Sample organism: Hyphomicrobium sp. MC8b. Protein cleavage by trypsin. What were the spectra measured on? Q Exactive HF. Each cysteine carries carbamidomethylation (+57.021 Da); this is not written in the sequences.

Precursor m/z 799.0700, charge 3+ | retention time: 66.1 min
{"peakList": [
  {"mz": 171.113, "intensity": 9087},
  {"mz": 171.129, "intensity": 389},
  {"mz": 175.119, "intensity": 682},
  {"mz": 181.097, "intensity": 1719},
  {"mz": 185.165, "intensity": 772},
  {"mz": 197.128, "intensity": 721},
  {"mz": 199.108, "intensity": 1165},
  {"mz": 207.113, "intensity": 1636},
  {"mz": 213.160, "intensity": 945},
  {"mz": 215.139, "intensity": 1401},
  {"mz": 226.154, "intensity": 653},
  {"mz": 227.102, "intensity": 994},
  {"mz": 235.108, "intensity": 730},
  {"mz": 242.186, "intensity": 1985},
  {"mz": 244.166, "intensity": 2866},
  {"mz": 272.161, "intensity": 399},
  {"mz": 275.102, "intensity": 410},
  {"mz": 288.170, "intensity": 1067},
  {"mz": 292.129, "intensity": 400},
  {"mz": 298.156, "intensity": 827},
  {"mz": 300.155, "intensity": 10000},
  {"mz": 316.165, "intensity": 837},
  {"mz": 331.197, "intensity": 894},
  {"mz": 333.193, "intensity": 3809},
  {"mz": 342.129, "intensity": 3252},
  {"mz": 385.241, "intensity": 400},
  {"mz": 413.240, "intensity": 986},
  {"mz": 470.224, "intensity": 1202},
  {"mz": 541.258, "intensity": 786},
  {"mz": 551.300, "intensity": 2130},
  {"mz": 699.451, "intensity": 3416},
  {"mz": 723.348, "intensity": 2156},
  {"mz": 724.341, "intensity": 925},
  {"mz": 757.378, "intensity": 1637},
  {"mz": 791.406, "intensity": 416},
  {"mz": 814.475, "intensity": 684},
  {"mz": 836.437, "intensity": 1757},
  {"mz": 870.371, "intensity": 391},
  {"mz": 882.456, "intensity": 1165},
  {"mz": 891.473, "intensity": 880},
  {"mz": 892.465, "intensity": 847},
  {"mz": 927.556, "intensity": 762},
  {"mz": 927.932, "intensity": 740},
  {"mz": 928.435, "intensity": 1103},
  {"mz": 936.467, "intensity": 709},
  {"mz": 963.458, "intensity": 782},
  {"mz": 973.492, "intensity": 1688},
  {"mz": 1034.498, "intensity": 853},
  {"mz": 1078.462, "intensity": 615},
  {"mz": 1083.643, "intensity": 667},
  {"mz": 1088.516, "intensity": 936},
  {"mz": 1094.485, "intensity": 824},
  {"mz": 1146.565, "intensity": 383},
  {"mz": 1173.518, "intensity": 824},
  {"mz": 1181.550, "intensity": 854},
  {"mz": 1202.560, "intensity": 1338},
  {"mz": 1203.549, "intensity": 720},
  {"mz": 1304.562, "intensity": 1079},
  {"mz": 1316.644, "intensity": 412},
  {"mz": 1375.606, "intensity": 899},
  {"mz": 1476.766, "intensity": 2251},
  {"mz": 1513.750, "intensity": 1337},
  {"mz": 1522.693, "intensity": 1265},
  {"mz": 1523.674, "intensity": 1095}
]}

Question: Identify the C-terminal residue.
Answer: K, lysine.

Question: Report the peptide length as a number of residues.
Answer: Residues: 21.

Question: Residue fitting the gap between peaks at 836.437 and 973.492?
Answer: The spacing of 137.055 matches histidine (H), whose residue mass is 137.059.

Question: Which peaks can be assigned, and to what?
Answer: 333.193 [y2 +WK], 551.300 [y4 +AF], 723.348 [y6 +GD], 836.437 [y7 +L], 973.492 [y8 +H], 1088.516 [y9 +D], 1202.560 [y10 +N], 1513.750 [y13 +PTL], 757.378 [y13 2+], 927.932 [y16 2+ +PED], 171.113 [b2 +AV], 300.155 [b3 +E], 413.240 [b4 +I], 882.456 [b8], 316.165 [y2-NH3], 272.161 [a3], 181.097 [int(PT-H2O)], 197.128 [int(TL-H2O)], 199.108 [int(PT)], 215.139 [int(TL)], 226.154 [int(KP)], 227.102 [int(PE)], 242.186 [int(IK)], 342.129 [int(PED)], 470.224 [int(KPED)], 541.258 [int(PTLND)], 928.435 [y16 2+ isotope]

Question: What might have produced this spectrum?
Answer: AVEIKPEDPTLNDHLGDAFWK
Confidence: almost certain
Alternatives: none

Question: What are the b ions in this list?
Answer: b2, b3, b4 and b8.

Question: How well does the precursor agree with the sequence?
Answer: Theory gives m/z 799.0691; the error is then +1.1 ppm.

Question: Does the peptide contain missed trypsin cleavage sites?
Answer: Zero.

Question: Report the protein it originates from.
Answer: Tetratricopeptide repeat-containing protein (SAMN04488557_2848, A0A1I7NQG7, Hyphomicrobium facile), residues 513 to 533 (other genes whose proteins hold it: 1).